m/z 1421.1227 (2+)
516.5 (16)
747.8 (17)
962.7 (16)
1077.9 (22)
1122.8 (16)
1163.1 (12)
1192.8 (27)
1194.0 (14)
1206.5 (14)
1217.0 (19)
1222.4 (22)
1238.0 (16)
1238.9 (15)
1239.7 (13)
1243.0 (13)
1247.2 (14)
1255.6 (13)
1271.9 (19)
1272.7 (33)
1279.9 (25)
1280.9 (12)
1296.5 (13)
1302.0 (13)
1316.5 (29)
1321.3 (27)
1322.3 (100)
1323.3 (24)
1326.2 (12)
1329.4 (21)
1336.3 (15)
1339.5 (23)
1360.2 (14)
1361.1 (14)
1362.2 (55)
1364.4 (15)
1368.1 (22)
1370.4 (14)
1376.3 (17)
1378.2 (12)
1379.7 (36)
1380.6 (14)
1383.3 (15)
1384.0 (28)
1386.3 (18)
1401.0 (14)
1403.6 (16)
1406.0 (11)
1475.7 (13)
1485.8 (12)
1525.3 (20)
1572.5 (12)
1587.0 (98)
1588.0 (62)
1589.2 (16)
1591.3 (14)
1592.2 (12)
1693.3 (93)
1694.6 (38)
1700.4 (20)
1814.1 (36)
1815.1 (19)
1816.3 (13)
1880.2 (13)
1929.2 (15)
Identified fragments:
y5 516.5
y9 962.7
y10 +D 1077.9
y11 +D 1192.8
y12 +S 1279.9
y15 +YGS 1587.0
y17 +NL 1814.1
y18 +D 1929.2
y24++ 1296.5
y11 isotope 1194.0
y12 isotope 1280.9
y15 isotope 1588.0
y17 isotope 1815.1
ID: YSVGIDDYDNLYGSSDDTDMVAQVAK, probability 0.90
Elemental formula: C121H181N29O48S; Calculated monoisotopic mass: 2840.2334 Da; Precursor error: -0.9 ppm; Intensity explained: 26%

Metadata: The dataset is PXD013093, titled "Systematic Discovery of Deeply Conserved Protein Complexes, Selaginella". This one is from Selaginella moellendorffii. Sample conditions: run type: fraction series; material: green tissue; extract: native protein extract, size exclusion chromatography; fraction: SEC fraction 05. The digestion used trypsin. Recorded on Orbitrap Fusion Lumos. Low-resolution MS/MS; allow 0.5 m/z on fragment masses.